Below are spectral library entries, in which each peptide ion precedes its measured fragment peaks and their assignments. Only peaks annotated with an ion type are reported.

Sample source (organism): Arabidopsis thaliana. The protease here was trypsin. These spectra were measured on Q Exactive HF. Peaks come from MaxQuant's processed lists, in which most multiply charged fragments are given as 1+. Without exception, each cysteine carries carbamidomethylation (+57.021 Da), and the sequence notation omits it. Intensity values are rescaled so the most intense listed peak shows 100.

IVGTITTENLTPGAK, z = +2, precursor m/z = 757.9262
1) 129.102:7 [y1-H2O]
2) 147.113:7 [y1]
3) 159.076:4 [int. GT]
4) 185.165:74 [a2]
5) 187.144:6 [int. TI-CO]
6) 213.160:39 [b2]
7) 215.139:4 [int. TI]
8) 254.150:12 [int. GTI-H2O]
9) 258.144:7 [y3-NH3]
10) 270.181:12 [b3]
11) 272.160:5 [int. GTI]
12) 343.234:7 [a4]
13) 353.217:36 [b4-H2O]
14) 371.229:20 [b4]
15) 372.224:100 [y4]
16) 466.304:8 [b5-H2O]
17) 473.272:23 [y5]
18) 586.359:5 [y6]
19) 642.843:6 [y13-H2O²⁺]
20) 700.399:16 [y7]
21) 829.440:17 [y8]
22) 913.453:5 [y9-NH3]
23) 930.489:37 [y9]
24) 1013.521:7 [y10-H2O]
25) 1031.537:88 [y10]
26) 1144.620:31 [y11]
27) 1245.665:7 [y12]
28) 1284.679:6 [y13-H2O]
29) 1302.688:66 [y13]
30) 1401.748:4 [y14]
Posterior probability: 99%

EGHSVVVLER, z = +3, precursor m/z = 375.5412
1) 86.097:72 [imm(L/I)]
2) 110.072:11 [imm(H)]
3) 158.093:5 [y1-NH3]
4) 175.119:41 [y1]
5) 209.127:7 [y3²⁺]
6) 258.663:6 [y4²⁺]
7) 304.161:29 [y2]
8) 324.132:5 [b3]
9) 393.150:14 [b4-H2O]
10) 411.163:9 [b4]
11) 417.246:100 [y3]
12) 492.221:38 [b5-H2O]
13) 510.230:24 [b5]
14) 516.314:64 [y4]
15) 591.288:20 [b6-H2O]
16) 609.300:24 [b6]
17) 615.386:7 [y5]
Posterior probability: 99%

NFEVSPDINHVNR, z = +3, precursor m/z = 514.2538
1) 110.071:7 [imm(H)]
2) 120.081:34 [imm(F)]
3) 175.118:10 [y1]
4) 213.087:7 [int. PD]
5) 234.123:45 [a2]
6) 245.093:8 [b2-NH3]
7) 262.118:13 [b2]
8) 300.119:7 [int. SPD]
9) 388.228:7 [y3]
10) 391.162:11 [b3]
11) 525.290:11 [y4]
12) 639.329:21 [y5]
13) 752.412:8 [y6]
14) 867.437:7 [y7]
15) 964.494:100 [y8]
16) 1051.527:61 [y9]
17) 1150.592:13 [y10]
18) 1261.622:12 [y11-H2O]
Posterior probability: 99%

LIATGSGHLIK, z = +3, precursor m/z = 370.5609
1) 84.081:7 [imm(K-NH3)]
2) 86.097:100 [imm(L/I)]
3) 110.072:5 [imm(H)]
4) 129.102:11 [y1-H2O]
5) 130.086:9 [y1-NH3]
6) 145.097:27 [int. AT-CO]
7) 147.113:18 [y1]
8) 155.082:5 [int. AT-H2O]
9) 157.133:6 [int. IA-CO]
10) 159.076:6 [int. TG]
11) 173.092:17 [int. AT]
12) 185.129:6 [int. IA]
13) 199.180:63 [a2]
14) 227.175:10 [b2]
15) 260.197:6 [y2]
16) 654.388:6 [y6]
17) 711.414:46 [y7]
18) 794.450:7 [y8-H2O]
19) 812.461:32 [y8]
20) 865.486:9 [y9-H2O]
21) 883.499:6 [y9]
Posterior probability: 99%

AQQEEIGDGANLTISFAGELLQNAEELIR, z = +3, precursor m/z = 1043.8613
1) 258.108:11 [int. QE]
2) 288.203:21 [y2]
3) 328.160:11 [b3]
4) 387.150:12 [int. QEE]
5) 401.287:19 [y3]
6) 457.202:13 [b4]
7) 530.330:21 [y4]
8) 586.245:23 [b5]
9) 659.372:21 [y5]
10) 682.305:8 [b6-NH3]
11) 699.331:42 [b6]
12) 730.411:26 [y6]
13) 844.452:70 [y7]
14) 871.379:12 [b8]
15) 954.501:12 [y8-H2O]
16) 955.484:14 [y8-NH3]
17) 972.510:100 [y8]
18) 999.439:15 [b10]
19) 1085.595:88 [y9]
20) 1113.474:12 [b11]
21) 1198.680:41 [y10]
22) 1208.549:10 [b12-H2O]
23) 1226.563:36 [b12]
24) 1309.603:38 [b13-H2O]
25) 1327.608:12 [b13]
26) 1328.670:9 [y25-NH3²⁺]
27) 1384.741:90 [y12]
28) 1423.677:13 [b14-NH3]
29) 1440.695:14 [b14]
30) 1455.776:45 [y13]
31) 1509.712:8 [b15-H2O]
32) 1602.846:18 [y14]
33) 1689.875:44 [y15]
Posterior probability: 99%

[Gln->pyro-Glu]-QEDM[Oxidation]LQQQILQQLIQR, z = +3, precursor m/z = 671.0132
1) 175.119:23 [y1]
2) 242.150:21 [int. LQ]
3) 257.124:17 [int. QQ]
4) 303.177:24 [y2]
5) 370.208:12 [int. LQQ]
6) 416.261:37 [y3]
7) 503.144:76 [b4]
8) 529.345:36 [y4]
9) 588.232:22 [a5]
10) 616.225:32 [b5]
11) 657.405:64 [y5]
12) 744.289:37 [b6]
13) 768.439:22 [y6-NH3]
14) 785.463:100 [y6]
15) 872.344:36 [b7]
16) 898.547:96 [y7]
17) 936.403:11 [b8-CH4SO]
18) 1000.398:33 [b8]
19) 1011.632:22 [y8]
20) 1113.483:13 [b9]
Posterior probability: 99%